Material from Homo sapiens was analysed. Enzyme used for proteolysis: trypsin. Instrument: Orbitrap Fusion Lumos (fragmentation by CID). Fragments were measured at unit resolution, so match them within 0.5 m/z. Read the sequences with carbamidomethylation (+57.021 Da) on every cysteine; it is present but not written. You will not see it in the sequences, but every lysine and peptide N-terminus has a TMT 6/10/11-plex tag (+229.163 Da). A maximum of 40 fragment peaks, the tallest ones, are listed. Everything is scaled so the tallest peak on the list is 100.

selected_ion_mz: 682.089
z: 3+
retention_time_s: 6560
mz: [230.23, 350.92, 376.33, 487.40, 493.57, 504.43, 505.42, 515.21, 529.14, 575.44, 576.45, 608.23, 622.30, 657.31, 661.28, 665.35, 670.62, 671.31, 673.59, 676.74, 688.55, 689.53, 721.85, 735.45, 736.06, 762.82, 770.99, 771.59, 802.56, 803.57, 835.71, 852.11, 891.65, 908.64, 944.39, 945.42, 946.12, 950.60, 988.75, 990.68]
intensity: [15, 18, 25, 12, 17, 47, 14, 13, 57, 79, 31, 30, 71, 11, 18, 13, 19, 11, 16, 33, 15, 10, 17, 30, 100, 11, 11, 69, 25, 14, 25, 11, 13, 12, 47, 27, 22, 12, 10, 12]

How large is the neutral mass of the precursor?
2043.245 Da, where the mass equals 3 times (m/z − 1.00728).

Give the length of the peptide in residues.
Its length is 12 residues.

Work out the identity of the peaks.
575.44 (y3); 622.30 (b7 2+); 529.14 (b6 2+); 504.43 (y2); 576.45 (y3 isotope); 735.45 (b9 2+); 802.56 (y5); 376.33 (y1); 350.92 (b2 2+); 493.57 (b5 2+); 688.55 (y4); 803.57 (y5 isotope); 505.42 (y2 isotope); 487.40 (y2-NH3); 770.99 (b10 2+); 988.75 (y6)

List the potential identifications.
IKPTSAWNLAQK, 0.99